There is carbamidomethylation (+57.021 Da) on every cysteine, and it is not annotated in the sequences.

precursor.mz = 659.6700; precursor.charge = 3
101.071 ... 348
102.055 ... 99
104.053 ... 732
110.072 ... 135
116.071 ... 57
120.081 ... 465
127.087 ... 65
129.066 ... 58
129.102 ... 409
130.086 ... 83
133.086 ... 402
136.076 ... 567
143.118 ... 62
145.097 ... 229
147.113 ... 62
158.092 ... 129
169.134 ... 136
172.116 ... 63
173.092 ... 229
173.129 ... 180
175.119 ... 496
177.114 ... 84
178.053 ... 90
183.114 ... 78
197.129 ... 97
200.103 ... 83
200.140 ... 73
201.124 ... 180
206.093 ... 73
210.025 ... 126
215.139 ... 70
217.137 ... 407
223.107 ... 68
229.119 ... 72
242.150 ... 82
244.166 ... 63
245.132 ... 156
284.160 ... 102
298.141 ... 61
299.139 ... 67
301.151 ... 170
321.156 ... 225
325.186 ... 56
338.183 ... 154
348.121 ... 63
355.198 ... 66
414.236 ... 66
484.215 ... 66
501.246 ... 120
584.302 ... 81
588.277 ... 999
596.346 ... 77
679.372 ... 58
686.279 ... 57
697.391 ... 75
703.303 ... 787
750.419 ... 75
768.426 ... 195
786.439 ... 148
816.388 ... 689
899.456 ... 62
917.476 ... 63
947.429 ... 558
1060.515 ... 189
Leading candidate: TAQLTSLAMLMLDSYYR, probability 90%
Mods: none
Calculated mass: 1975.9747 Da
Explained intensity: 72%
Protein match: Phosphatidylinositol-3-phosphate phosphatase MTMR1 (MTMR1, Q13613)
Residues whose order the peaks leave open: T1-A2, T5-A8
Annotation: imm Q 101.071, imm M 104.053, imm Y 136.076, a2 145.097, y1-NH3 158.092, b2 173.092, internal SL-CO 173.129, y1 175.119, internal SL-H2O 183.114, internal LT-H2O 197.129, internal AQ 200.103, internal SL 201.124, internal LT 215.139, internal ML-CO 217.137, internal LD 229.119, internal QL 242.150, internal ML 245.132, b3 301.151, y2-NH3 321.156, y2 338.183, b4 414.236, y3-NH3 484.215, y3 501.246, b6-H2O 584.302, y4 588.277, y5-NH3 686.279, b7-H2O 697.391, y5 703.303, b8-H2O 768.426, b8 786.439, y6 816.388, b9 917.476, y7 947.429, y8 1060.515

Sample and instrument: Taxonomy: Homo sapiens. Sample conditions: material: peripheral blood mononuclear cells; treatment: untreated control; extract: nuclear proteins; method: Q Exactive LC-MS/MS. The protease here was trypsin. The experiment used HCD for fragmentation.